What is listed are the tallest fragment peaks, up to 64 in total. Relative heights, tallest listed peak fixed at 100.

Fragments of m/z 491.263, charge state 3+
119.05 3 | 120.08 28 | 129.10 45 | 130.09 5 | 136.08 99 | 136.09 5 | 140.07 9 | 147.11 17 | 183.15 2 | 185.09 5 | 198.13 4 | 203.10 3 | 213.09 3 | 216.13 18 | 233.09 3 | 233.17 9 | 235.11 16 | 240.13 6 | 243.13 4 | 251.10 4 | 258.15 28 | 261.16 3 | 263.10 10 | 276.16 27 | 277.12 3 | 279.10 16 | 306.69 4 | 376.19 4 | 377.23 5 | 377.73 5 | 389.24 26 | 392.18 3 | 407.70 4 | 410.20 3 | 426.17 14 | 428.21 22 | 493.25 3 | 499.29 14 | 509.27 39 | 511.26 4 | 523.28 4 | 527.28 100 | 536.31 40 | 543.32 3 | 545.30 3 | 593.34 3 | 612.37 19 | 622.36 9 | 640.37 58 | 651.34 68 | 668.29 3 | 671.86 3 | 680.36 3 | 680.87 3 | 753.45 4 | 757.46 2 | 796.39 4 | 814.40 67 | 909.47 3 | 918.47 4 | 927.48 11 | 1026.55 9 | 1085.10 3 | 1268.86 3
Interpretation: ETSKVIYDFIEK - very strong, 99%
Calculated mass: 1470.7606 Da | Protein match: Actin nucleation-promoting factor WASL (WASL, O00401) | Location: 250-261 | Measured neutral mass: 1470.767 Da | Order not fixed by the main ion series: E1-K4
What each peak is: 527.28: b5-H2O, 136.08: Y immonium, 651.34: y5, 814.40: y6, 640.37: b6-H2O, 129.10: y1-H2O, 536.31: y4, 258.15: y2-H2O, 120.08: F immonium, 276.16: y2, 389.24: y3, 428.21: b4-H2O, 216.13: internal SK, 147.11: y1, 279.10: internal YD, 235.11: internal DF-CO, 426.17: internal YDF, 927.48: y7, 263.10: internal DF, 1026.55: y8, 233.17: internal FI-CO, 130.09: y1-NH3, 376.19: internal DFI, 243.13: internal IE, 407.70: y6++, 198.13: internal SK-H2O, 918.47: b8-H2O, 251.10: internal YD-CO, 796.39: y6-H2O, 261.16: internal FI, 545.30: b5, 909.47: y7-H2O, 213.09: b2-H2O, 203.10: a2, 392.18: internal IYD

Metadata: Derived from Homo sapiens. The proteins had been digested by trypsin. Tandem mass spectra were obtained by HCD.